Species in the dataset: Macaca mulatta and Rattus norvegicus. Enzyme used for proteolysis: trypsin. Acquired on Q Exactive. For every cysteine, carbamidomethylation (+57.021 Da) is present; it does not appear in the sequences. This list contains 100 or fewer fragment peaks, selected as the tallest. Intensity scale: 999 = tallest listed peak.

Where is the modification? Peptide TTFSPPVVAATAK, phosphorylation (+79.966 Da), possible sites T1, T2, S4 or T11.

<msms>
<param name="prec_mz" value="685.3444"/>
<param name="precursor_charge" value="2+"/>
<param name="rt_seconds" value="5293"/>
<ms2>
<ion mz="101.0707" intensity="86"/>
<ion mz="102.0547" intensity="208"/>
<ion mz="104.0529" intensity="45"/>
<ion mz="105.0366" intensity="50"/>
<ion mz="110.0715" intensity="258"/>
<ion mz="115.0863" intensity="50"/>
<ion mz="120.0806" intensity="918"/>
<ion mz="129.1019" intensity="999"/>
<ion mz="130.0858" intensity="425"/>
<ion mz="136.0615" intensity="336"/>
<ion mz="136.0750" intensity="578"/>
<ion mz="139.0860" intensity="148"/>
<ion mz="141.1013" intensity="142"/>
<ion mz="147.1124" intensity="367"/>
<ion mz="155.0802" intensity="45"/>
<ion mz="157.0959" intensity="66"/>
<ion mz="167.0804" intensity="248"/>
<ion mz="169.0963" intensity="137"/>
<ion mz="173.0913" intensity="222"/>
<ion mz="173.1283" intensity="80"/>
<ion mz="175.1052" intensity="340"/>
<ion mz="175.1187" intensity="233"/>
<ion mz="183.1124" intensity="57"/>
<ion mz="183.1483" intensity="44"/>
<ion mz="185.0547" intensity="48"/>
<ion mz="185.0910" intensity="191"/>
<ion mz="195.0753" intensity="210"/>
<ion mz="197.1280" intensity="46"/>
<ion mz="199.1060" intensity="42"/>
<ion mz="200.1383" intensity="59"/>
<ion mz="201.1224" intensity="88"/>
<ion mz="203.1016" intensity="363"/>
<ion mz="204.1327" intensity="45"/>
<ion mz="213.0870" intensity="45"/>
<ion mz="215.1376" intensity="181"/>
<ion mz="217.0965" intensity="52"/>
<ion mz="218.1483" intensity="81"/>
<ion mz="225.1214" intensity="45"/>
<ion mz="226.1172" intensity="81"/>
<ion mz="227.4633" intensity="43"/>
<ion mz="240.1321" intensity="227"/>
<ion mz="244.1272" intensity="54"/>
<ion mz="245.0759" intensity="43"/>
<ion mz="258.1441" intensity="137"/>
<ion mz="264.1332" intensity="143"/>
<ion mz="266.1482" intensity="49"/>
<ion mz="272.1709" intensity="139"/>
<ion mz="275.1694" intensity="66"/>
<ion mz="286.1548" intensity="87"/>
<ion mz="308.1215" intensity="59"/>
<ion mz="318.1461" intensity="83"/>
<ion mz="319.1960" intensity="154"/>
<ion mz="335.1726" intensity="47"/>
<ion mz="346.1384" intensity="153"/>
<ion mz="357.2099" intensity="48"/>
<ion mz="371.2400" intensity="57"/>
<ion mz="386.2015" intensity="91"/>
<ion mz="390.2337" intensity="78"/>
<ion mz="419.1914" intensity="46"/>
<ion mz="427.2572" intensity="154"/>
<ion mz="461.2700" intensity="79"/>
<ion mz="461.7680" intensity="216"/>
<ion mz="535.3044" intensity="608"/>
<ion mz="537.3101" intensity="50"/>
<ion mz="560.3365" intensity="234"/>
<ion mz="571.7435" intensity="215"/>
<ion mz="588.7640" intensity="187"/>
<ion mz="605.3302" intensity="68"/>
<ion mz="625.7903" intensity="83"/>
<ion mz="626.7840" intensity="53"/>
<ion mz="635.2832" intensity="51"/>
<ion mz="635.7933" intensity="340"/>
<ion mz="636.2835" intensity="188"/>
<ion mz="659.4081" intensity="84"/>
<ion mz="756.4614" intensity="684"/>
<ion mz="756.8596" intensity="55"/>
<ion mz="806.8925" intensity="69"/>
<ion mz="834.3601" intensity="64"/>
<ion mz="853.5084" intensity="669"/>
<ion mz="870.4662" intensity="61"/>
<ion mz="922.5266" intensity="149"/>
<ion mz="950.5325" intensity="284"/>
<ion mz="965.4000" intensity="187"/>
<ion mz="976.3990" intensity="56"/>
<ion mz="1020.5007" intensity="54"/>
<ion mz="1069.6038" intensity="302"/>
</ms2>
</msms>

The modification is assigned to S4: TTFS(ph)PPVVAATAK. Supporting ion data: b2 at 203.1016 and y10 at 1020.5007. Fit: S4, not T2. On the basis of b2 at 203.1016 and y10 at 1020.5007, the site that fits is S4, not T1. Agreement with y6 at 560.3365, y8 at 756.4614 and y9 at 853.5084 is found for S4 but not for T11.

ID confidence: confident, 99%
Peak assignments: [(120.0806, "imm. F"), (129.1019, "y1-H2O"), (130.0858, "y1-NH3"), (147.1124, "y1"), (155.0802, "internal AT-H2O"), (173.0913, "internal AT"), (175.1052, "a2"), (185.0910, "b2-H2O"), (197.1280, "internal PV"), (200.1383, "y2-H2O"), (201.1224, "y2-NH3"), (203.1016, "b2"), (218.1483, "y2"), (226.1172, "internal AAT-H2O"), (244.1272, "internal AAT"), (319.1960, "y3"), (390.2337, "y4"), (419.1914, "b4-H3PO4"), (427.2572, "y9(2+)"), (461.2700, "y5"), (461.7680, "y10-H3PO4(2+)"), (535.3044, "y11-H3PO4(2+)"), (560.3365, "y6"), (659.4081, "y7"), (756.4614, "y8"), (853.5084, "y9"), (922.5266, "y10-H3PO4"), (1020.5007, "y10"), (1069.6038, "y11-H3PO4")]